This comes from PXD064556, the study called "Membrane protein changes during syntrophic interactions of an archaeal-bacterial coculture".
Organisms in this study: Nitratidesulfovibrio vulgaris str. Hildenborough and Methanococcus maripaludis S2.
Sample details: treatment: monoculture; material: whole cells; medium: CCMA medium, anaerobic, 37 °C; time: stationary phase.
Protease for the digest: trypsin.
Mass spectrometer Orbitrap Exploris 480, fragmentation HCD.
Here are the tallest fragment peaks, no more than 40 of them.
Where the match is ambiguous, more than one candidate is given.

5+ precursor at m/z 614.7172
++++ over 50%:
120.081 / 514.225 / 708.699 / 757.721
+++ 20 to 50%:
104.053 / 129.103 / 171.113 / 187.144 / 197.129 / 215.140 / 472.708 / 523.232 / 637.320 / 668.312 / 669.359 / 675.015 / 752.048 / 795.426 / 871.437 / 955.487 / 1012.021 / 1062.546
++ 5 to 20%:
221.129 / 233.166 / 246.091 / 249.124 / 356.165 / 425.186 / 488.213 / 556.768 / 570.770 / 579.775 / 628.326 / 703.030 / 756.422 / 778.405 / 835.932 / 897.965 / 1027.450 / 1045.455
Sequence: ELMNPTIFTIDSEKSLFEAFKVMNHK
Estimated probability: 0.90
Theoretical neutral mass: 3068.5351 Da | Mass error: +4.7 ppm | Share of listed intensity explained: 56% | Bond coverage: 9 of 25 | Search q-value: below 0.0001 | Organism: Methanococcus maripaludis | Precursor neutral mass: 3068.550 Da | Residues the ladder does not order: E1-N4, P5-T6, S12-F20, V22-K26
Annotation:
y5	628.326
y6	756.422
y15²⁺	897.965
y16²⁺	955.487
y16³⁺	637.320
y17²⁺	1012.021
y17³⁺	675.015
y18²⁺	1062.546
y18³⁺	708.699
y19³⁺	757.721
y20³⁺	795.426
b4	488.213
y1-H2O	129.103
b3-H2O	356.165
b6-H2O	668.312
a2	215.140
internal-FT-CO	221.129
internal-MN	246.091
internal-FT	249.124
imm M	104.053
imm F	120.081